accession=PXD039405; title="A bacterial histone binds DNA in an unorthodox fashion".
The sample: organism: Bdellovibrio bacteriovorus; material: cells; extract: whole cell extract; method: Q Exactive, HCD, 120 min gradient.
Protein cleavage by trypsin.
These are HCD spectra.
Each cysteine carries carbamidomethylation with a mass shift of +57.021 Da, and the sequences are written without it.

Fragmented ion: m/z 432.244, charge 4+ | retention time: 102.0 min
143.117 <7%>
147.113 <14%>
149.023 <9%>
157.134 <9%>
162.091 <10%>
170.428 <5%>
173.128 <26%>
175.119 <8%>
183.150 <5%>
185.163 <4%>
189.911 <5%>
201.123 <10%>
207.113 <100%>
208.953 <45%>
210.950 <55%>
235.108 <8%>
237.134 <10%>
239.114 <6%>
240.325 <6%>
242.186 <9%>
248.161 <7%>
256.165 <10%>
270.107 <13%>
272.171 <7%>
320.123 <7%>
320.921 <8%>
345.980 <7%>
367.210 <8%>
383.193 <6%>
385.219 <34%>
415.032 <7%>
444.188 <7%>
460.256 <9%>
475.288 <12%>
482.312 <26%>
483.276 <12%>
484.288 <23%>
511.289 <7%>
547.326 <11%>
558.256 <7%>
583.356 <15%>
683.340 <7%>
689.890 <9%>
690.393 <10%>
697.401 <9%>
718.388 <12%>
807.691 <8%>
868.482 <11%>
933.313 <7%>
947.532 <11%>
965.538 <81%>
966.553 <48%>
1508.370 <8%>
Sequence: LSFGDLKPGDLVVHTK
How sure: 99%
Other possibilities: none close
Species: Bdellovibrio bacteriovorus | Measured neutral mass: 1724.947 Da | Residues the ladder does not order: L1-S2, G4-L6, G9-L11
Peaks accounted for:
143.117 <7%> [unassigned]
147.113 <14%> [y1]
149.023 <9%> [unassigned]
157.134 <9%> [unassigned]
162.091 <10%> [unassigned]
170.428 <5%> [unassigned]
173.128 <26%> [a2]
175.119 <8%> [unassigned]
183.150 <5%> [unassigned]
185.163 <4%> [unassigned]
189.911 <5%> [unassigned]
201.123 <10%> [b2]
207.113 <100%> [unassigned]
208.953 <45%> [unassigned]
210.950 <55%> [unassigned]
235.108 <8%> [unassigned]
237.134 <10%> [unassigned]
239.114 <6%> [unassigned]
240.325 <6%> [unassigned]
242.186 <9%> [unassigned]
248.161 <7%> [y2]
256.165 <10%> [unassigned]
270.107 <13%> [internal-PGD]
272.171 <7%> [unassigned]
320.123 <7%> [internal-FGD]
320.921 <8%> [unassigned]
345.980 <7%> [unassigned]
367.210 <8%> [y3-H2O]
383.193 <6%> [internal-PGDL]
385.219 <34%> [y3]
415.032 <7%> [unassigned]
444.188 <7%> [unassigned]
460.256 <9%> [y13³⁺]
475.288 <12%> [unassigned]
482.312 <26%> [unassigned]
483.276 <12%> [y9²⁺]
484.288 <23%> [y4]
511.289 <7%> [unassigned]
547.326 <11%> [y10²⁺]
558.256 <7%> [unassigned]
583.356 <15%> [y5]
683.340 <7%> [unassigned]
689.890 <9%> [y13²⁺]
690.393 <10%> [y13²⁺ M+1]
697.401 <9%> [unassigned]
718.388 <12%> [unassigned]
807.691 <8%> [unassigned]
868.482 <11%> [y8]
933.313 <7%> [unassigned]
947.532 <11%> [y9-H2O]
965.538 <81%> [y9]
966.553 <48%> [unassigned]
1508.370 <8%> [unassigned]